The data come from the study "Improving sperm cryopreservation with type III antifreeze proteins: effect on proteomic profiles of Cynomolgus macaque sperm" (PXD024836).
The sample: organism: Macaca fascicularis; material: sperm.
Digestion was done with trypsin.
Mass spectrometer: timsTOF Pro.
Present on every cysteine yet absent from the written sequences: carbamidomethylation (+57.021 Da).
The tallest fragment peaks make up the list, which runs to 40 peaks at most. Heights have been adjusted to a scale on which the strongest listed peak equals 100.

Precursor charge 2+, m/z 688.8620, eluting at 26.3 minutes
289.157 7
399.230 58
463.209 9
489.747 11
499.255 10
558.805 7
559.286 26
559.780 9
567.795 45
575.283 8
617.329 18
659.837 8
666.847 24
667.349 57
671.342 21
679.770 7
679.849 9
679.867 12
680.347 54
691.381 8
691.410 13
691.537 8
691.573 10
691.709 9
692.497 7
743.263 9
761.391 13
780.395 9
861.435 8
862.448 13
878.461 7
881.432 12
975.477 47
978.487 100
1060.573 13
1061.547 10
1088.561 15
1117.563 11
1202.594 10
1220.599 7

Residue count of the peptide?
Number of residues: 11.

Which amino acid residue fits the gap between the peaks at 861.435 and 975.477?
For a gap of 114.042, the match is asparagine (N), with residue mass 114.043.

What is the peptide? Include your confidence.
IERPTYTNLNR
Confidence in the match: 0.99

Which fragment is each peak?
978.49 y8 | 399.23 b3 | 680.35 prec-17^2+ | 975.48 b8 | 567.80 y9^2+ | 559.29 y9-17^2+ | 617.33 y5 | 1088.56 b9 | 881.43 y7 | 1117.56 y9-17 | 489.75 y8^2+ | 1202.59 b10 | 499.26 y4-17 | 463.21 internal-PTYT | 679.85 prec-18^2+ | 780.40 y6 | 861.44 b7 | 289.16 y2

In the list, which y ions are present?
y2, y5, y6, y7, y8 and y9.

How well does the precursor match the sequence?
Calc. m/z 688.8677, error -8.2 ppm.

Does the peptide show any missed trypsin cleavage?
Zero missed sites.

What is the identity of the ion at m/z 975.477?
Peak m/z 975.477 -> b8: the first 8 residues (IERPTYTN), charge 1+.